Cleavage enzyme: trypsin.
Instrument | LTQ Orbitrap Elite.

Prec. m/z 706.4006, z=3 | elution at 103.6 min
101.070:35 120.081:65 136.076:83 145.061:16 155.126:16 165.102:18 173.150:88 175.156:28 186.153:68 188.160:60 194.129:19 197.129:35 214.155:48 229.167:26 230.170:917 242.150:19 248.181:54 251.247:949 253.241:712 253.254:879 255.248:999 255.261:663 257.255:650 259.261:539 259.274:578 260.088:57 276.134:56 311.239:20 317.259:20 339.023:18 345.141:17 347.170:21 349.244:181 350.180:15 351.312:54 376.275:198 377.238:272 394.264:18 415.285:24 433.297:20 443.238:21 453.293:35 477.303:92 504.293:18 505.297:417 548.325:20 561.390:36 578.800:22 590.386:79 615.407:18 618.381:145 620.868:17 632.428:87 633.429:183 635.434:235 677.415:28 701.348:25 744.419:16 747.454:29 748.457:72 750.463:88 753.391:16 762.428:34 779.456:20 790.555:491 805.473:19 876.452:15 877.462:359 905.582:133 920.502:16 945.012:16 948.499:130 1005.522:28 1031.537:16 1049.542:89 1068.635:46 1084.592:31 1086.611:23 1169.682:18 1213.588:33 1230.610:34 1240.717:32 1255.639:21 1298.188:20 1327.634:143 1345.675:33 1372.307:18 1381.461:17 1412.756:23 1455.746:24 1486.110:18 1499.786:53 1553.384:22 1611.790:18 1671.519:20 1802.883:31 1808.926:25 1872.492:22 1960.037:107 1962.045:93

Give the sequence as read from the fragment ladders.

The uncharged mass of the precursor at m/z 706.4006 (3+) is 2116.180 Da.

y ions in order from the C-terminus, measured from water plus a proton (19.018):
y1 376.275: +357.257 = K(+229.16)
y3 790.555: +414.280 = tentatively G + K(+229.16), order unknown
y4 905.582: +115.027 = perhaps D
y5 1068.635: +163.053 = Y
y6 1169.682: +101.047 = T
y7 1240.717: +71.035 = A
From the last y ion to the intact peptide (MH+): 876.47 = unidentified residues

The b ions, taken from the N-terminus, build up from a proton (1.007):
b1 377.238: +376.231 = F with the terminal +229.16
b2 505.297: +128.059 = Q
b3 618.381: +113.084 = L/I
b5 762.428: +144.047 = tentatively G + S, order unknown
b6 877.462: +115.034 = D
b7 948.499: +71.037 = A
b8 1049.542: +101.043 = T
b10 1327.634: +278.092 = tentatively D + Y, or F + M, or M + M(+15.99), order unknown
MH+ minus water minus the last b ion: 771.54 = unidentified residues

These singly charged ions give only part of the sequence: [TMT6plex]-FQL(144.047 Da)DATY(115.027 Da)(414.280 Da)K[TMT6plex]. L stands for leucine or isoleucine, which have the same mass.

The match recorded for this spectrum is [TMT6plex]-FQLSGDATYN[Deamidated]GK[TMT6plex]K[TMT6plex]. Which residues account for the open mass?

144.047 = SG (calculated 144.053)
115.027 = N[Deamidated] (calculated 115.027)
414.280 = GK[TMT6plex] (calculated 414.279)
The peptide's calculated mass is 2116.177 Da.

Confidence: high, 98%
Fragment matches: Imm-Q (101.070), Imm-F (120.081), Imm-Y (136.076), tag ion (230.170), SGD internal (260.088), GDAT internal (345.141), a1 (349.244), y1 (376.275), b1 (377.238), y4^2 (453.293), a2 (477.303), b2 (505.297), a3 (590.386), b3 (618.381), y7^2 (620.868), b5-H2O (744.419), b5 (762.428), y3 (790.555), b6 (877.462), y4 (905.582), a7 (920.502), b7 (948.499), b8-H2O (1031.537), b8 (1049.542), y5 (1068.635), y6 (1169.682), y7 (1240.717), b10 (1327.634)